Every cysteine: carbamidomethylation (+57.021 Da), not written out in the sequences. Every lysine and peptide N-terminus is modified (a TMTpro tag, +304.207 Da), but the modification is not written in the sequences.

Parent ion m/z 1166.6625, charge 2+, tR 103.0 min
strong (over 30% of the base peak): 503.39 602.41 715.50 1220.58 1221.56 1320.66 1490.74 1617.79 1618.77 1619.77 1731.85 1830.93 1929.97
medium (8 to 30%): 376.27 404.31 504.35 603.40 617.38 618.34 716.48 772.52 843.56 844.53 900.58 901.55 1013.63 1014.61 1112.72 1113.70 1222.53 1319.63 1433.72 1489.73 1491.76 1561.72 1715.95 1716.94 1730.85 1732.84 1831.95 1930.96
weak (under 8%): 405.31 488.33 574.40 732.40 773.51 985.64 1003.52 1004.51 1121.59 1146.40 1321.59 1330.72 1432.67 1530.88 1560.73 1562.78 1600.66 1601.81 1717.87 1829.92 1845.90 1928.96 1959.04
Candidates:
- VVVIGAGIVGCSLADELTVR - 99%
Mods: only the fixed ones; Precursor mass error: -2.2 ppm; Bond coverage: 13 of 19; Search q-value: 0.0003; Protein's organism: Streptomyces formicae
Assignments: 376.27 (a1+), 404.31 (b1+), 405.31 (b1+ 13C), 488.33 (y4+), 503.39 (b2+), 504.35 (b2+ 13C), 574.40 (a3+), 602.41 (b3+), 603.40 (b3+ 13C), 617.38 (y5+), 618.34 (y5+ 13C), 715.50 (b4+), 716.48 (b4+ 13C), 732.40 (y6+), 772.52 (b5+), 773.51 (b5+ 13C), 843.56 (b6+), 844.53 (b6+ 13C), 900.58 (b7+), 985.64 (a8+), 1003.52 (y9+), 1004.51 (y9+ 13C), 1013.63 (b8+), 1112.72 (b9+), 1146.40 (y10-NH3+), 1220.58 (y11+), 1319.63 (y12+), 1432.67 (y13+), 1489.73 (y14+), 1560.73 (y15+), 1600.66 (y16-NH3+), 1617.79 (y16+), 1715.95 (b15+), 1730.85 (y17+), 1829.92 (y18+), 1928.96 (y19+)

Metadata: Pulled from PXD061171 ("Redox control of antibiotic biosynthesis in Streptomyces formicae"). Taxon: Streptomyces formicae. Proteolysis: trypsin. Acquisition details: instrument Orbitrap Eclipse, fragmentation CID. Fragment tolerance: 0.5 m/z.